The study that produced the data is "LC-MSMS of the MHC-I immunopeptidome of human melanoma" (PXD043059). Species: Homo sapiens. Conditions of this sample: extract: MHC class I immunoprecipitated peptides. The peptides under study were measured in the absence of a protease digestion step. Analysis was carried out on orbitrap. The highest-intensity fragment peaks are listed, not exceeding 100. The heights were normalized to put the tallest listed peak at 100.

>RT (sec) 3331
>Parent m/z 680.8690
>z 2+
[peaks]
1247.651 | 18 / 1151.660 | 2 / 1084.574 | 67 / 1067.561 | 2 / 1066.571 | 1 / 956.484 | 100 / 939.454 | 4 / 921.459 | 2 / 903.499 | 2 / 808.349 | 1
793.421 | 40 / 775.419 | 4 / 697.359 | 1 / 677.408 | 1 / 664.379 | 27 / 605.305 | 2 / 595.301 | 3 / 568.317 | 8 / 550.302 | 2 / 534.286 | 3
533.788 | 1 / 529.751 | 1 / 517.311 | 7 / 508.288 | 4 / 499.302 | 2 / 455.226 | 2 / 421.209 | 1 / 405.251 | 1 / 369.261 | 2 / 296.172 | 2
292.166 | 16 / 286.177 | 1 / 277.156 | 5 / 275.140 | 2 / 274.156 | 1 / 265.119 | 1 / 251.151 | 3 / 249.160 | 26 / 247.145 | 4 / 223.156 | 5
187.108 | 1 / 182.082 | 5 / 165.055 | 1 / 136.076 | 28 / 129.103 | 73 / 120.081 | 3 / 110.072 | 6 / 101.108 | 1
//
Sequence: IYKYEGVRGLY, probability 0.99
Formula: C65H97N15O17; Theoretical neutral mass: 1359.7187 Da; Precursor mass error: +3.5 ppm; Bonds covered: 8 of 10; Protein's organism: Homo sapiens; Precursor neutral mass: 1359.723 Da
Annotation: imm. K = 101.108; imm. Y = 136.076; y1 = 182.082; a2 = 249.160; b2 = 277.156; internal YK = 292.166; b3 = 405.251; internal KYE = 421.209; y4 = 508.288; b9(2+) = 533.788; y9-NH3(2+) = 534.286; b4-H2O = 550.302; b4 = 568.317; y6 = 664.379; b5 = 697.359; y7-H2O = 775.419; y7 = 793.421; y8-NH3 = 939.454; y8 = 956.484; b9 = 1066.571; y9-NH3 = 1067.561; y9 = 1084.574; y10 = 1247.651